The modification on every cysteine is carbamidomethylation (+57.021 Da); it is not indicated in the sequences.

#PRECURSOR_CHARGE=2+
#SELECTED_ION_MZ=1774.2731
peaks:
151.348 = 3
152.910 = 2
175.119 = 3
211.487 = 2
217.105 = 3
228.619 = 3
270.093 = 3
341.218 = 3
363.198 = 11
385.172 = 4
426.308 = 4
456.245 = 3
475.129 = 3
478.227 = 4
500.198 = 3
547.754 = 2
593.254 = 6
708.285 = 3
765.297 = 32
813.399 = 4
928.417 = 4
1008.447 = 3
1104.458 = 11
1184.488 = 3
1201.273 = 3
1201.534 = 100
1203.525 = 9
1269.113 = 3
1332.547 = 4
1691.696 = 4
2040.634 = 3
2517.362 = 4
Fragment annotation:
* 175.119 = y1
* 363.198 = y3
* 478.227 = y4
* 593.254 = y5
* 708.285 = y6
* 765.297 = y7
* 1201.534 = y11
* 1691.696 = y15
* 341.218 = b4
* 813.399 = b8
* 928.417 = b9
* 1184.488 = y11-17
* 385.172 = int. DPTA
* 475.129 = int. DEDD
* 500.198 = int. PTADD
Candidate: LGLGIDEDDPTADDTSAAVTEEMPPLEGDDDTSR (confidence 90%)
Molecular formula: C144H227N37O65S
Precursor mass error: +0.0 ppm
Bond coverage: 11 of 33
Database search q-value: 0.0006
Protein's organism: Homo sapiens
Measured neutral mass: 3546.532 Da

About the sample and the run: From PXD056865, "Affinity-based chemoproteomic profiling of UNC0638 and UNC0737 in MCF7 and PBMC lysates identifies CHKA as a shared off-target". Taxon: Homo sapiens. Sample conditions: strain: MCF7; material: whole cell lysate; extract: affinity pull-down on immobilised UNC0965 (biotinylated UNC0638). The sample was digested using trypsin. Acquisition was done on Q Exactive. Fragment m/z values are singly charged equivalents where a charge could be assigned, and as recorded otherwise.